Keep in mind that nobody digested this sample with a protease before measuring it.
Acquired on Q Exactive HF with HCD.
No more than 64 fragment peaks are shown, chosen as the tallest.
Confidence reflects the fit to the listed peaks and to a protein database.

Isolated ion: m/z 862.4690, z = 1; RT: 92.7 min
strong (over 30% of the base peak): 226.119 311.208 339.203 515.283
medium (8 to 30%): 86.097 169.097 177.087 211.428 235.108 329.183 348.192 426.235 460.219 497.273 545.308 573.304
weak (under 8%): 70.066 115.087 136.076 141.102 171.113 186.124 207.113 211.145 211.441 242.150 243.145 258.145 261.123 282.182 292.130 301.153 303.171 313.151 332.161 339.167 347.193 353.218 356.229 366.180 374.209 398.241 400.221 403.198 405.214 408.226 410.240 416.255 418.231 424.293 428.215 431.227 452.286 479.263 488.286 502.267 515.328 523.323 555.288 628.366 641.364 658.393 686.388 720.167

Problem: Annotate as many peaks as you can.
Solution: y(2) +SA at 177.09 | y(4) +GL at 347.19 | y(5) +A at 418.23 | y(6) +P at 515.28 | y(7) +L at 628.37 | b(2) +YA at 235.11 | b(3) +L at 348.19 | b(6) +PAG at 573.30 | b(7) +L at 686.39 | y(4)-H2O at 329.18 | y(5)-H2O at 400.22 | y(6)-H2O at 497.27 | b(6)-H2O at 555.29 | a(2) at 207.11 | a(6) at 545.31 | a(7) at 658.39 | PAG internal at 226.12 | AGL internal at 242.15 | GLS internal at 258.15 | ALP internal at 282.18 | LPAG internal at 339.20 | ALPA internal at 353.22 | PAGLS internal at 426.24 | imm(P) at 70.07 | imm(L/I) at 86.10 | imm(Y) at 136.08

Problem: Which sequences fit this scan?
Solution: YALPAGLSA (prob. 99%)